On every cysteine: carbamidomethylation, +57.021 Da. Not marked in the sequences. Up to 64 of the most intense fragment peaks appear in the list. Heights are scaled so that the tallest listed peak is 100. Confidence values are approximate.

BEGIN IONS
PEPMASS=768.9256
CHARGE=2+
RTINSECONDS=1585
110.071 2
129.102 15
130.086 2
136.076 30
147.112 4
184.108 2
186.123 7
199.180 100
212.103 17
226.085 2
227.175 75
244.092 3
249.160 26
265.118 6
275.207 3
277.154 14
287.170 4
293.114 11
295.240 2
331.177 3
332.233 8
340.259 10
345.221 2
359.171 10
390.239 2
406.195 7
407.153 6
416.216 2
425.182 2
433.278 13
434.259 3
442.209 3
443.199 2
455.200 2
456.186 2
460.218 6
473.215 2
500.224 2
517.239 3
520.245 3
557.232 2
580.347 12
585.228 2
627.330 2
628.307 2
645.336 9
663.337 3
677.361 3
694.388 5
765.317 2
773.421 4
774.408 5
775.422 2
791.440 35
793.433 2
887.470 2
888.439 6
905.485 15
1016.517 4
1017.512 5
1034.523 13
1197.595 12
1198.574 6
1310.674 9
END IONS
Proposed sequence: IILYENPNFTGKK
Confidence in the match: 99%
Could also be: none in contention
Mods: none; Molecular formula: C72H113N17O20; Mass error: +1.2 ppm; Matched intensity: 90%; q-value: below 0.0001
Matched peaks:
y1-H2O 129.102
y1-NH3 130.086
immonium Y 136.076
y1 147.112
int NP-CO 184.108
int GK 186.123
a2 199.180
int NP 212.103
b2 227.175
int EN 244.092
int LY-CO 249.160
int YE-CO 265.118
y2 275.207
int LY 277.154
int TGK 287.170
int YE 293.114
y3 332.233
b3 340.259
int PNF 359.171
int ILY 390.239
int LYE 406.195
int YEN 407.153
y4 433.278
int PNFT 460.218
int NPNF 473.215
int PNFTG 517.239
y5 580.347
int PNFTGK 645.336
y6-NH3 677.361
y6 694.388
y7-H2O 773.421
y7-NH3 774.408
y7 791.440
y8-H2O 887.470
y8 905.485
y9-H2O 1016.517
y9-NH3 1017.512
y9 1034.523
y10 1197.595
y11 1310.674

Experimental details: Biological source: Mus musculus. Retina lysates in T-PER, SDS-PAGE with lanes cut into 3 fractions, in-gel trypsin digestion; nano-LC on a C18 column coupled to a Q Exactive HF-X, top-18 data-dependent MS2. Sample details: strain: C57BL/6J; material: retina; extract: global proteome (no glycan enrichment). The peptides result from digestion with trypsin. Spectra were acquired by HCD fragmentation.